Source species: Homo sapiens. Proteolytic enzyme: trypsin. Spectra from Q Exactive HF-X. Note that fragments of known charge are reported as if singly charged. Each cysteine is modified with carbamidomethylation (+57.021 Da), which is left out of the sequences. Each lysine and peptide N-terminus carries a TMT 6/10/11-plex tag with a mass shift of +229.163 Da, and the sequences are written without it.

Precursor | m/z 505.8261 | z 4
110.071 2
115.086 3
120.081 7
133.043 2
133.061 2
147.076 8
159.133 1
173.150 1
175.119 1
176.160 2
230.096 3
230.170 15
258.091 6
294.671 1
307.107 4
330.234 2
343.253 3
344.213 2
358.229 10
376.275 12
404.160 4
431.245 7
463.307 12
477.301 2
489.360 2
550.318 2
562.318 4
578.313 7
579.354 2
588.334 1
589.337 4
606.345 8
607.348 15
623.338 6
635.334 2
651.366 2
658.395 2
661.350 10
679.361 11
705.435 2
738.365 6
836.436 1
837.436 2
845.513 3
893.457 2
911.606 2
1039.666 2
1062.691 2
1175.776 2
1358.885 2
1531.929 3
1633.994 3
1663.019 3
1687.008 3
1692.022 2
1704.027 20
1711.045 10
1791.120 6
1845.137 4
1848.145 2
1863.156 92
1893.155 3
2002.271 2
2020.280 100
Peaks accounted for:
376.275: y1
489.360: y2
705.435: y4
1062.691: y5
1175.776: y6
845.513: b3
1531.929: b7
344.213: y4-H2O++
2020.280: prec
230.170: cleaved tag
Peptide call: EKEIKSELK
Confidence: 90%
Chemical formula: C80[13C]16H166N16[15N]4O25 | Calculated mass: 2019.2751 Da | Error: +0.1 ppm | Bonds covered: 5 of 8 | Source protein: DNA-dependent protein kinase catalytic subunit (PRKDC, P78527) | Organism: Homo sapiens